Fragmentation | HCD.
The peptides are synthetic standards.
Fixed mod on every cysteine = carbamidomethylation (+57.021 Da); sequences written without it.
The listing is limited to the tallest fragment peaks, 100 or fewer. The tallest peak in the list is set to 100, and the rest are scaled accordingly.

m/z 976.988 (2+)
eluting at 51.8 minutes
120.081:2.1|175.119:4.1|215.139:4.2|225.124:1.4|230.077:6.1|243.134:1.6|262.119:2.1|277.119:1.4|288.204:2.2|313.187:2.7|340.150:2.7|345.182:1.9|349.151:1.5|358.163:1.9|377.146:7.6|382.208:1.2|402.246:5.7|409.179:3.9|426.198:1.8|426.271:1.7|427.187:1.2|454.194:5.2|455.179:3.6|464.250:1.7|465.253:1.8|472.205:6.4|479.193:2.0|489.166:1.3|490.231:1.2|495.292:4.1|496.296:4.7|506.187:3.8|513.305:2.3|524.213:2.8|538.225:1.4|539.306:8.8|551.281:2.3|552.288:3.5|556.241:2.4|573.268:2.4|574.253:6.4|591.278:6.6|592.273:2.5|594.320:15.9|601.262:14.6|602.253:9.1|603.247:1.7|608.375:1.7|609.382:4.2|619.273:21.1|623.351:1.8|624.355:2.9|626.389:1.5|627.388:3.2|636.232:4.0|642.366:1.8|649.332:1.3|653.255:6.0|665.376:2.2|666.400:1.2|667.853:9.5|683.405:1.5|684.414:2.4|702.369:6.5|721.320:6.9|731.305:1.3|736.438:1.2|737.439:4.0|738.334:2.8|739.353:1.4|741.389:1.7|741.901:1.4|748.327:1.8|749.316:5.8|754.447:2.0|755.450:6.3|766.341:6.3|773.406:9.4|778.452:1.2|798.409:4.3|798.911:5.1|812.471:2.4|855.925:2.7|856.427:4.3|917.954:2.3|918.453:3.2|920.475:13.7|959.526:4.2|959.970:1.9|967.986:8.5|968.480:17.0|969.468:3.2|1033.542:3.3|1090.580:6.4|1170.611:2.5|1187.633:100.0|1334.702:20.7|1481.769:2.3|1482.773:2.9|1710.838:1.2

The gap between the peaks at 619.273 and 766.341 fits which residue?
The gap comes to 147.068. The residue that fits is phenylalanine (F), residue mass 147.068.

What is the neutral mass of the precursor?
1951.961 Da, calculated as (m/z − 1.00728) × 2.

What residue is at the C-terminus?
Arginine [R].

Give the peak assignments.
175.119	y1+ +R
288.204	y2+ +I
402.246	y3+ +N
539.306	y4+ +H
702.369	y5+ +Y
773.406	y6+ +A
920.475	y7+ +F
1090.580	y9+ +GL
1187.633	y10+ +P
594.320	y10++
1334.702	y11+ +F
667.853	y11++
1481.769	y12+ +F
741.389	y12++
798.409	y13++ +N
1710.838	y14+ +D
855.925	y14++
243.134	b2+ +EI
358.163	b3+ +D
472.205	b4+ +N
619.273	b5+ +F
766.341	b6+ +F
1170.611	y10-NH3+
225.124	b2-H2O+
340.150	b3-H2O+
454.194	b4-H2O+
455.179	b4-NH3+
601.262	b5-H2O+
748.327	b6-H2O+
749.316	b6-NH3+
215.139	a2+
591.278	a5+
967.986	precursor-H2O++
968.480	precursor-NH3++
230.077	internal-DN
262.119	internal-NF
377.146	internal-DNF
490.231	internal-IDNF
524.213	internal-DNFF
649.332	internal-PGLFAY
120.081	imm(F)
798.911	y13++ 13C
856.427	y14++ 13C
1482.773	y12+ 13C

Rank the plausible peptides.
EIDNFFPGLFAYHNIR
ID confidence: almost certain

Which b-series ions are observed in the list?
b2, b3, b4, b5 and b6.

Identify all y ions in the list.
y1, y2, y3, y4, y5, y6, y7, y9, y10, y11, y12, y13 and y14.